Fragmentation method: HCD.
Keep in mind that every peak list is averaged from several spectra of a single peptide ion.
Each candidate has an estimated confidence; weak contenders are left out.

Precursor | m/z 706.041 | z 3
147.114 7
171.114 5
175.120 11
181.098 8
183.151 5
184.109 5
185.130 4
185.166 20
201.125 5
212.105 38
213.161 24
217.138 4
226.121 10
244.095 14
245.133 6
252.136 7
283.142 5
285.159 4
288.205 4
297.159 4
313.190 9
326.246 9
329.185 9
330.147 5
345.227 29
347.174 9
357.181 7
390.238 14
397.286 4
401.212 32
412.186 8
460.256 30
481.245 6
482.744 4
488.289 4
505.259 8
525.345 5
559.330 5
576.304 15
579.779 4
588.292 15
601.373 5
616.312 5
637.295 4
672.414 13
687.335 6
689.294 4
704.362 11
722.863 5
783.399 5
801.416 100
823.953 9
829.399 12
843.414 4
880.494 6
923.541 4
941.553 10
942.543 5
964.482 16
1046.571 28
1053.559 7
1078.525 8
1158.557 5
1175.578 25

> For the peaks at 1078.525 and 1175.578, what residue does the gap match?
The two peaks differ by 97.053; this matches proline (P), residue mass 97.053.

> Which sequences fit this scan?
VLLAQFPTAPNYPQADGSVK
How sure: very strong

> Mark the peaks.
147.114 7 y1
171.114 5 none
175.120 11 none
181.098 8 none
183.151 5 none
184.109 5 internal-PN-CO
185.130 4 internal-LA
185.166 20 a2
201.125 5 none
212.105 38 internal-PN
213.161 24 b2
217.138 4 internal-FP-CO
226.121 10 internal-PQ
244.095 14 internal-ADG
245.133 6 internal-FP
252.136 7 none
283.142 5 internal-APN
285.159 4 none
288.205 4 none
297.159 4 internal-PQA
313.190 9 internal-LAQ
326.246 9 b3
329.185 9 none
330.147 5 none
345.227 29 none
347.174 9 internal-AQF
357.181 7 none
390.238 14 y4
397.286 4 b4
401.212 32 y8^2
412.186 8 internal-PQAD
460.256 30 internal-LAQF
481.245 6 internal-PTAPN
482.744 4 y9^2
488.289 4 none
505.259 8 none
525.345 5 b5
559.330 5 none
576.304 15 y6
579.779 4 y11-NH3^2
588.292 15 y11^2
601.373 5 none
616.312 5 none
637.295 4 none
672.414 13 b6
687.335 6 y7-NH3
689.294 4 none
704.362 11 y7
722.863 5 y14^2
783.399 5 y8-H2O
801.416 100 y8
823.953 9 none
829.399 12 none
843.414 4 none
880.494 6 none
923.541 4 b9-H2O
941.553 10 b9
942.543 5 b9 isotope
964.482 16 y9
1046.571 28 none
1053.559 7 none
1078.525 8 y10
1158.557 5 y11-NH3
1175.578 25 y11

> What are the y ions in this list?
y1, y4, y6, y7, y8, y9, y10, y11 and y14.

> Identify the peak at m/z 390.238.
m/z 390.238: y4, the last 4 residues (GSVK), charge 1+.

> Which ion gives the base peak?
Peak m/z 801.416 -> y8: the last 8 residues (PQADGSVK), charge 1+.

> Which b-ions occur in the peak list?
b2, b3, b4, b5, b6 and b9.